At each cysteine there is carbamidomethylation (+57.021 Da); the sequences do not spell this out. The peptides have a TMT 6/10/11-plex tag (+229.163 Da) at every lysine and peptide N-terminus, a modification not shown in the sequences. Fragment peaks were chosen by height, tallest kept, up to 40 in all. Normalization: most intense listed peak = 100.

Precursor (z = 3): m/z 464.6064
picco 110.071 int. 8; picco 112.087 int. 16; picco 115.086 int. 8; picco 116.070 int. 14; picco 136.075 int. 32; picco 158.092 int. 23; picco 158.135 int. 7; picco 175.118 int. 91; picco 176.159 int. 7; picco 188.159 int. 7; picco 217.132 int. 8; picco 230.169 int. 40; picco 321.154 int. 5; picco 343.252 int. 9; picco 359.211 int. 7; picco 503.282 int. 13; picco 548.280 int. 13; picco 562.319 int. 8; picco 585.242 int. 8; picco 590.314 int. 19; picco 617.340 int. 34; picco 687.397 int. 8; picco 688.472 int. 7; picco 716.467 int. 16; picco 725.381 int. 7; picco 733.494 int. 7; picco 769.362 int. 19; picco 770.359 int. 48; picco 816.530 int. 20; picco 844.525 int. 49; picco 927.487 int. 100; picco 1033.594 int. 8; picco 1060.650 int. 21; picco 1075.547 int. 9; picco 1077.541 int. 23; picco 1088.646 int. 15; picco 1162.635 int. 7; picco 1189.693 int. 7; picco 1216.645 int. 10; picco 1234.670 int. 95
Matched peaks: {"175.118": "y1", "844.525": "b3", "230.169": "whole tag", "158.092": "y1-NH3", "1060.650": "a5", "816.530": "a3", "112.087": "immonium R-NH3", "716.467": "b2", "1088.646": "b5", "548.280": "y4", "1033.594": "y6", "688.472": "a2", "359.211": "b1"}
Matches:
* EKQPFER (very high, 99%)
Modifications: only the fixed ones | Chemical formula: C57[13C]8H104N14[15N]2O17 | Calculated mass: 1390.7974 Da | Intensity explained: 38% | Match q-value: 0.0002 | Organism: Nematostella vectensis

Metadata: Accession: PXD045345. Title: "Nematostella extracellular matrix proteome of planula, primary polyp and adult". The sample under study is from Nematostella vectensis. Experimental condition: material: decellularized mesoglea (extracellular matrix). Digest: trypsin. Mass spectrometer: Q Exactive.